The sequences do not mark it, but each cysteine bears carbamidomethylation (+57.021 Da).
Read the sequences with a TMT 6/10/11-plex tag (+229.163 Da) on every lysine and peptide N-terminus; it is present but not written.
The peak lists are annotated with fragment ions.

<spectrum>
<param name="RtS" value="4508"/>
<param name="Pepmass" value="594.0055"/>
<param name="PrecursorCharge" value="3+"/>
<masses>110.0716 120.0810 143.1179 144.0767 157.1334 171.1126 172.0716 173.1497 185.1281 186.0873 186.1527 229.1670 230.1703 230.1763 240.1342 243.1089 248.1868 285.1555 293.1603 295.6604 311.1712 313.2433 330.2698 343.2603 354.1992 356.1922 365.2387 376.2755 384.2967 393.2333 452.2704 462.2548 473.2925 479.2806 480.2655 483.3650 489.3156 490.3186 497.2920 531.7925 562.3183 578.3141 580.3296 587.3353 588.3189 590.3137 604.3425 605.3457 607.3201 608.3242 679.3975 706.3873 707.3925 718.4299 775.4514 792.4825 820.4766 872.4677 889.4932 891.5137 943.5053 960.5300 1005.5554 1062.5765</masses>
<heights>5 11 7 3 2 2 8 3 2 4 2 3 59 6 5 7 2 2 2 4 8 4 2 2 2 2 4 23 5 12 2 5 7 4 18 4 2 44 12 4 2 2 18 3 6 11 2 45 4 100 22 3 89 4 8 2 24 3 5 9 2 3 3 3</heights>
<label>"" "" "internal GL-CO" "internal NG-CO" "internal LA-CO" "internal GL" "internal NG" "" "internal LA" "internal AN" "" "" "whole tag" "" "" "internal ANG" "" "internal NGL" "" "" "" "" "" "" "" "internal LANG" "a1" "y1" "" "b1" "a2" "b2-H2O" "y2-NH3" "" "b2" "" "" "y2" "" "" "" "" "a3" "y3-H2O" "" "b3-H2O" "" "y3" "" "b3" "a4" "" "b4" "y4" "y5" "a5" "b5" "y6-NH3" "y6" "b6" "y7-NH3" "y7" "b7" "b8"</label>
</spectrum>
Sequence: YSQVLANGLDNK (99%)
Formula: C73[13C]8H132N18[15N]2O24; Precursor mass error: +0.8 ppm; Cleavages seen: 11 of 11; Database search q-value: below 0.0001; Protein match: Small ribosomal subunit protein uS13 (RPS18, P62269); Residues the ladder does not order: none

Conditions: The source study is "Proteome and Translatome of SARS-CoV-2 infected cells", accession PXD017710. The origin of the sample is Homo sapiens. The sample: run type: fraction series; material: cells; fraction: 4. Digestion enzyme: trypsin. The instrument was Q Exactive HF, and the fragmentation method was HCD.